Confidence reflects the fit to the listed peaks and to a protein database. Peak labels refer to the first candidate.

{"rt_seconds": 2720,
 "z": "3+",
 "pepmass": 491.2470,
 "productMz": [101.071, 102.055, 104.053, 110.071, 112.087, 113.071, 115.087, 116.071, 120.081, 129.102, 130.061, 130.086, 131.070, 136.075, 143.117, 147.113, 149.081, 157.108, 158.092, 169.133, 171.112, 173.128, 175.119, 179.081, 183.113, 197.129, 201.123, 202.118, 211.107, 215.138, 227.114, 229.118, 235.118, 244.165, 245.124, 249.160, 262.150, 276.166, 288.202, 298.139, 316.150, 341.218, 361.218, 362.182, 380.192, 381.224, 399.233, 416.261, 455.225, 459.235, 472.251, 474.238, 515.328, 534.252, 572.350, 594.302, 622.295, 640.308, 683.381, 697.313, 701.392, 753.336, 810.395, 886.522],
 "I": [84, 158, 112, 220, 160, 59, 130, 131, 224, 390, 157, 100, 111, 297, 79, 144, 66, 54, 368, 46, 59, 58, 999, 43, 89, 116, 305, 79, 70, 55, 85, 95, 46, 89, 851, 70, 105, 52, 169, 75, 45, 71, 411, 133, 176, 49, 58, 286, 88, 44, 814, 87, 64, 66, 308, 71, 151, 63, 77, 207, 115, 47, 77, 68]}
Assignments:
  175.12 y1
  288.20 y2
  416.26 y3
  515.33 y4
  572.35 y5
  701.39 y6
  380.19 b3
  640.31 b5
  157.11 y1-H2O
  158.09 y1-NH3
  399.23 y3-NH3
  683.38 y6-H2O
  362.18 b3-H2O
  459.24 b4-H2O
  622.30 b5-H2O
  753.34 b6-H2O
  102.06 a1
  215.14 a2
  341.22 internal VQI
  101.07 Q immonium
  104.05 M immonium
  110.07 H immonium
  112.09 R-NH3 immonium
  136.08 Y immonium
Rank 1: ELHPYMEGVQIR (very high, 99%)
Modifications: none
Mass error: -6.6 ppm
Bond coverage: 8 of 11
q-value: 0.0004
From protein: Nucleolar pre-ribosomal-associated protein 1 (Urb1, Q571H0)
Residues: 1108-1119
Species: Mus musculus
Measured neutral mass: 1470.719 Da

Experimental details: Biological source: Mus musculus. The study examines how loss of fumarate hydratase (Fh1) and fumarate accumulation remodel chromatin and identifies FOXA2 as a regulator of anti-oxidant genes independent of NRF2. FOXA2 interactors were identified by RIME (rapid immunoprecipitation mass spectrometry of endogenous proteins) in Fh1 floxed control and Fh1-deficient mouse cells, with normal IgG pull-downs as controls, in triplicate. Experimental condition: strain: Fh1fl/fl cell line; material: cells; genotype: wild type (Fh1 floxed); time: 48 hours culture; extract: RIME immunoprecipitation, on-bead tryptic digest. Enzymatic digestion was performed using trypsin. The mass spectrometer used was Q Exactive HF, with HCD as the fragmentation method.